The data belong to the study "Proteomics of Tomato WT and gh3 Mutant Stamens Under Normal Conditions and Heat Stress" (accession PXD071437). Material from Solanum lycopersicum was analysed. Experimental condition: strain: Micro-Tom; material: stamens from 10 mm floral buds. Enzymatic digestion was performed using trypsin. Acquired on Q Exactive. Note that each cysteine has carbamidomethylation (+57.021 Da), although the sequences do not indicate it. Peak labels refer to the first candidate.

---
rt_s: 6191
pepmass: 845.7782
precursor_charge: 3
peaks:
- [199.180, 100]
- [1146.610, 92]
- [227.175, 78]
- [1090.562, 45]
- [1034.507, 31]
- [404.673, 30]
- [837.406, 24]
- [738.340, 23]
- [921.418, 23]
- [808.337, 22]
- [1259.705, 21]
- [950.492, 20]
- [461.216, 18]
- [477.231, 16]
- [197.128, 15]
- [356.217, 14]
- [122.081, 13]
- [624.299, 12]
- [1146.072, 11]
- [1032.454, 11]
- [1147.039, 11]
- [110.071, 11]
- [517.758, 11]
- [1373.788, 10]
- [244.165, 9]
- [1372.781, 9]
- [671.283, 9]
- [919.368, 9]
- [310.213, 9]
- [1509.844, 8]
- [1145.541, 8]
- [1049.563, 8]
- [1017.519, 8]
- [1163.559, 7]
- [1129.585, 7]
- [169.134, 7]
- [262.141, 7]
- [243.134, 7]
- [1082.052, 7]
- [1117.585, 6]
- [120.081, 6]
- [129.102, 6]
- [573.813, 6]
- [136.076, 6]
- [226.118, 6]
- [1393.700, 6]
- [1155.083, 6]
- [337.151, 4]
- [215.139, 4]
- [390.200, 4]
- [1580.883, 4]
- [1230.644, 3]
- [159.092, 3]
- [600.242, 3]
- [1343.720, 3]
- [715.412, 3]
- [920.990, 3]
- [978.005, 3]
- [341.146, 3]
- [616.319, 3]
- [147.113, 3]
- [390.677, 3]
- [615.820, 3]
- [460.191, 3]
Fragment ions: 147.113 -> y1; 262.141 -> y2; 390.200 -> y3; 477.231 -> y4; 624.299 -> y5; 738.340 -> y6; 837.406 -> y7; 950.492 -> y8; 1049.563 -> y9; 1146.610 -> y10; 573.813 -> y10^2; 1259.705 -> y11; 1372.781 -> y12; 1509.844 -> y13; 1580.883 -> y14; 978.005 -> y17^2; 1090.562 -> y19^2; 1155.083 -> y20^2; 227.175 -> b2; 356.217 -> b3; 1163.559 -> b10; 129.102 -> y1-18; 1129.585 -> y10-17; 1082.052 -> y19-17^2; 1146.072 -> y20-18^2; 1145.541 -> b10-18; 199.180 -> a2; 169.134 -> internal PV-28; 197.128 -> internal PV; 215.139 -> internal LE-28; 226.118 -> internal PQ; 243.134 -> internal LE; 310.213 -> internal LPV; 341.146 -> internal PQD; 600.242 -> internal PQDCV; 671.283 -> internal PQDCVA; 110.071 -> Imm-H; 120.081 -> Imm-F; 1373.788 -> y12 M+1
Rank 1: LLEPQDCVAHILPVIVNFSQDK
Posterior probability: 99%
Mods: only the fixed ones
Calculated monoisotopic mass: 2534.3203 Da
Mass error: -3.0 ppm
Share of listed intensity explained: 72%
Backbone bonds with an ion: 17 of 21
Taxon: Solanum lycopersicum